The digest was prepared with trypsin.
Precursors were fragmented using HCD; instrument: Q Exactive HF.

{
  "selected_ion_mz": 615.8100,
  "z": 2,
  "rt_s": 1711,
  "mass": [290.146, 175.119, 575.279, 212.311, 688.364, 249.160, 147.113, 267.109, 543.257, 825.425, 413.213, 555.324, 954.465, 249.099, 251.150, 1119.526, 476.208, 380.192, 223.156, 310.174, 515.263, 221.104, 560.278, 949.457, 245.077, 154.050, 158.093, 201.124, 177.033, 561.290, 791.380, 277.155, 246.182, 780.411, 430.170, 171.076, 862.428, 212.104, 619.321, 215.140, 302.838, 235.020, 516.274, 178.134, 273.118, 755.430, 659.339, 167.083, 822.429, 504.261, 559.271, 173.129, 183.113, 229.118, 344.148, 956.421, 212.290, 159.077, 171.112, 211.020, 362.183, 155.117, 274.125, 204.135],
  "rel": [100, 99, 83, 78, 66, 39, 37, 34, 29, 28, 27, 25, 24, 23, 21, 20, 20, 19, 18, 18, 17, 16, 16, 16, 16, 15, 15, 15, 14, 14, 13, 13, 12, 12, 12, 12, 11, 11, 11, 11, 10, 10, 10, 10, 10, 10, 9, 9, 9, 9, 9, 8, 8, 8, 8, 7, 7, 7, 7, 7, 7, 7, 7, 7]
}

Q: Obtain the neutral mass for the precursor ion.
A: 1229.605 Da, found by subtracting 1.00728 from the m/z and multiplying the difference by 2.

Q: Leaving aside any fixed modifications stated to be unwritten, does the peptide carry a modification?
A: None.

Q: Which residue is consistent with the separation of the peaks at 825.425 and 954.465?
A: That is a gap of 129.040, so it matches glutamate (E) (residue mass 129.043).

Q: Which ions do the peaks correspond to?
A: 175.119 [y1], 290.146 [y2], 476.208 [y4], 575.279 [y5], 688.364 [y6], 825.425 [y7], 413.213 [y7^2], 954.465 [y8], 559.271 [y9^2], 277.155 [b2], 543.257 [b4], 158.093 [y1-NH3], 273.118 [y2-NH3], 249.160 [a2], 515.263 [a4], 171.112 [int. VA], 223.156 [int. HI-CO], 249.099 [int. EH-H2O], 251.150 [int. HI], 267.109 [int. EH], 362.183 [int. EHI-H2O], 380.192 [int. EHI], 430.170 [int. YEH]

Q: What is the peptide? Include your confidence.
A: LYEHIVADDR, 99%

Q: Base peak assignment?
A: m/z 290.146 is y2: the last 2 residues (DR), charge 1+.

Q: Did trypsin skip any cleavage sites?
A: Count: 0.

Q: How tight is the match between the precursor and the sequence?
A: The theoretical value, m/z 615.8093, yields a relative error of +1.1 ppm.

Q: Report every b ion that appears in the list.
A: b2 and b4.